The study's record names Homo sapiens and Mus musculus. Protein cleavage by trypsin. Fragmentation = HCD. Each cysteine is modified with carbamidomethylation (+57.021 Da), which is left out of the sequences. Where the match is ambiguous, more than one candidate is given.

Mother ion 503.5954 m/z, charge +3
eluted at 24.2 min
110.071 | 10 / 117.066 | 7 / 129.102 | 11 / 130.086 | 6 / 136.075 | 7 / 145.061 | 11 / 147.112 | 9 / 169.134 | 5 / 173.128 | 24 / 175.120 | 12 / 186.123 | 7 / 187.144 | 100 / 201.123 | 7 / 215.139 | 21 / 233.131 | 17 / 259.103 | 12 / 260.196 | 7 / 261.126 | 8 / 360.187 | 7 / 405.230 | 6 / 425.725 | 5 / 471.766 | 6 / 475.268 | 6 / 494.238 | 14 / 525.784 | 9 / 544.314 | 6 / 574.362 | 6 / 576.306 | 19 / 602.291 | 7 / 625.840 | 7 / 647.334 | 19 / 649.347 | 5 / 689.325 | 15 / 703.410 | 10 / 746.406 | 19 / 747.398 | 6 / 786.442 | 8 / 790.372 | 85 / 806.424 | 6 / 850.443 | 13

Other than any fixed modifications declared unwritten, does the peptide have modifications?
Yes. Modification entry: oxidation on M8.

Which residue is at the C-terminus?
K (lysine).

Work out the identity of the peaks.
m/z 147.112: y1
m/z 574.362: y5
m/z 703.410: y6
m/z 850.443: y7
m/z 425.725: y7(2+)
m/z 525.784: y9(2+)
m/z 576.306: y10(2+)
m/z 625.840: y11(2+)
m/z 145.061: b2
m/z 259.103: b3
m/z 129.102: y1-H2O
m/z 130.086: y1-NH3
m/z 786.442: y7-CH4SO
m/z 117.066: a2

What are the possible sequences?
SGNVTTVM(+15.99)ETIGRK (confidence 99%)

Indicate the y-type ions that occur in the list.
y1, y5, y6, y7, y9, y10 and y11.

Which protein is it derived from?
Complex I assembly factor ACAD9, mitochondrial (Acad9, Q8JZN5, Mus musculus), residues 461 to 474.